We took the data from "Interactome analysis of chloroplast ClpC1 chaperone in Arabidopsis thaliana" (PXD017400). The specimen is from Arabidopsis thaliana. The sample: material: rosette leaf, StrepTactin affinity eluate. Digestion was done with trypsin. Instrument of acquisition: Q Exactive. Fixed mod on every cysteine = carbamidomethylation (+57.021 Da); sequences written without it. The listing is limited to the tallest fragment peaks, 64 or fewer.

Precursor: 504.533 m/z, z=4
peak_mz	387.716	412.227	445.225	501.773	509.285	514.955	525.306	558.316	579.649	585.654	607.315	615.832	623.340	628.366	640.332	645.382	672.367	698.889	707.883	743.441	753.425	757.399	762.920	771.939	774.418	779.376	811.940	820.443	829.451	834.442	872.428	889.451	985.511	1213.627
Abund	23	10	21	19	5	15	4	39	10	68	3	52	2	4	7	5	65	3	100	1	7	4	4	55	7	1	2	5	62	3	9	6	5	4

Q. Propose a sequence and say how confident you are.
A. FLPDKAIDLIDEAGSRVR
Confidence: confident
Other contenders: none found

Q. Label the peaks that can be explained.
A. y7²⁺ at 387.716 | y8²⁺ at 445.225 | y9²⁺ at 501.773 | y14³⁺ at 514.955 | internal-PDKAI at 525.306 | y10²⁺ at 558.316 | y16³⁺ at 585.654 | y11-NH3²⁺ at 607.315 | y11²⁺ at 615.832 | y17³⁺ at 623.340 | internal-PDKAID at 640.332 | y6 at 645.382 | b6 at 672.367 | y13-H2O²⁺ at 698.889 | y13²⁺ at 707.883 | y7-NH3 at 757.399 | y14-H2O²⁺ at 762.920 | y14²⁺ at 771.939 | y7 at 774.418 | y15-H2O²⁺ at 820.443 | y15²⁺ at 829.451 | y8-NH3 at 872.428 | y8 at 889.451 | y9-NH3 at 985.511 | y11-NH3 at 1213.627

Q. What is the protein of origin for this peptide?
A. Chaperone protein ClpC1, chloroplastic (CLPC1, Q9FI56), residues 480 to 497; number of other genes with the same peptide: 4.

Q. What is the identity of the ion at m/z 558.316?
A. Ion: y10²⁺. m/z: 558.316. Corresponds to the last 10 residues (LIDEAGSRVR), charge 2+.

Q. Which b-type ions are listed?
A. b6.